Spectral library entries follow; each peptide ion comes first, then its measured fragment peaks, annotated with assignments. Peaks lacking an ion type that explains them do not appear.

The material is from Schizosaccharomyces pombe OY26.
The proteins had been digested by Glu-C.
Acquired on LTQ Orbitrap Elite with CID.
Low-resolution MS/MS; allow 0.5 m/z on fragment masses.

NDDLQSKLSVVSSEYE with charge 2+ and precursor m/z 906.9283
311.02 20 y2
345.19 5 b3
422.19 4 y3-H2O
430.24 3 a4
527.15 9 y4
586.12 5 b5
614.25 20 y5
713.24 44 y6
714.27 5 y6 isotope
742.84 10 b14-H2O^2
812.39 8 y7
914.57 5 b8
1001.41 18 b9
1012.42 5 y9
1082.48 28 b10-H2O
1100.50 85 b10
1101.46 19 b10 isotope
1199.59 100 b11
1200.61 14 b11 isotope
1227.59 12 y11
1286.60 21 b12
1373.80 5 b13
Estimated probability: 0.99

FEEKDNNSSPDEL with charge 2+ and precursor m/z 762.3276
249.25 7 a2
277.21 9 b2
406.23 7 b3
455.26 20 y4-H2O
473.25 89 y4
474.19 14 y4 isotope
542.32 9 y5-H2O
560.30 31 y5
561.30 5 y5 isotope
629.39 6 y6-H2O
631.29 5 b5-H2O
647.33 12 y6
648.22 5 y6 isotope
649.20 17 b5
696.82 20 b12^2
859.49 5 b7-H2O
877.41 36 b7
878.34 14 b7 isotope
946.36 7 b8-H2O
947.39 11 b8-NH3
964.47 39 b8
965.56 12 b8 isotope
990.54 12 y9
1033.51 21 b9-H2O
1034.45 28 b9-NH3
1035.47 15 b9-NH3 isotope
1051.48 100 b9
1052.45 41 b9 isotope
1118.54 8 y10
1247.59 16 y11
1248.61 8 y11 isotope
1263.64 12 b11
1264.57 7 b11 isotope
Estimated probability: 0.99